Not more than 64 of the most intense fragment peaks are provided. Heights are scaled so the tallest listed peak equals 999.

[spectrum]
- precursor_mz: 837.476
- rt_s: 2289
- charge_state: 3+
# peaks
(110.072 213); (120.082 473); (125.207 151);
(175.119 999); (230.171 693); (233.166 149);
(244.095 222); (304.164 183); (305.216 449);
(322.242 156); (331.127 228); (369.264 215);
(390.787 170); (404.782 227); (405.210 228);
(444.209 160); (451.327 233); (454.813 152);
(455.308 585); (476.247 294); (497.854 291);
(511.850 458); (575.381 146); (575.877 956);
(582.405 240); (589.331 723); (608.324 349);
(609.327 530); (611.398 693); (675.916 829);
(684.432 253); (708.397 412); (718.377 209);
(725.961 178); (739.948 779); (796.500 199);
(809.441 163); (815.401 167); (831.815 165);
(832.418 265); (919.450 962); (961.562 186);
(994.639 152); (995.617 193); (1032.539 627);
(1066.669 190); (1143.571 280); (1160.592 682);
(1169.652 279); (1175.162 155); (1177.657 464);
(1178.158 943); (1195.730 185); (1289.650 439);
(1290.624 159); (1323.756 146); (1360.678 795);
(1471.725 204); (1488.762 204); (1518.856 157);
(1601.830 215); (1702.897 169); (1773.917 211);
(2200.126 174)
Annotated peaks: 175.119 y1 +R; 304.164 y2 +E; 405.210 y3 +T; 476.247 y4 +A; 589.331 y5 +L; 718.377 y6 +E; 832.418 y7 +N; 919.450 y8 +S; 1032.539 y9 +L; 1160.592 y10 +Q; 1289.650 y11 +E; 1360.678 y12 +A; 1488.762 y13 +Q; 1601.830 y14 +L; 1702.897 y15 +T; 1773.917 y16 +A; 369.264 b1++ +(tmtpro)-K(tmtpro); 404.782 b2++ +A; 455.308 b3++ +T; 511.850 b4++ +L; 575.877 b5++ +Q; 611.398 b6++ +A; 675.916 b7++ +E; 739.948 b8++ +Q; 796.500 b9++ +L; 961.562 b12++ +SNE; 815.401 y7-NH3; 1143.571 y10-NH3; 1471.725 y13-NH3; 831.815 prec-NH3+++; 244.095 NE internal; 331.127 SNE internal; 444.209 LSNE internal; 305.216 whole tag
Likeliest peptide: (tmtpro)-K(tmtpro)ATLQAEQLSNELATER (prob. 99%)
Modified residues: a TMTpro tag on the N-terminus and a TMTpro tag on K1
Elemental formula: C95[13C]14H186N26[15N]4O36
Matched intensity: 64%
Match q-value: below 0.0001
Observed mass: 2509.406 Da
Residues whose order the peaks leave open: none

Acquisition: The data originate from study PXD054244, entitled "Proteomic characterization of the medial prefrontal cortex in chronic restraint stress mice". The sample originates from Mus musculus. Recorded for this sample: material: medial prefrontal cortex. The peptides result from digestion with trypsin. Instrument used: Orbitrap Fusion Lumos.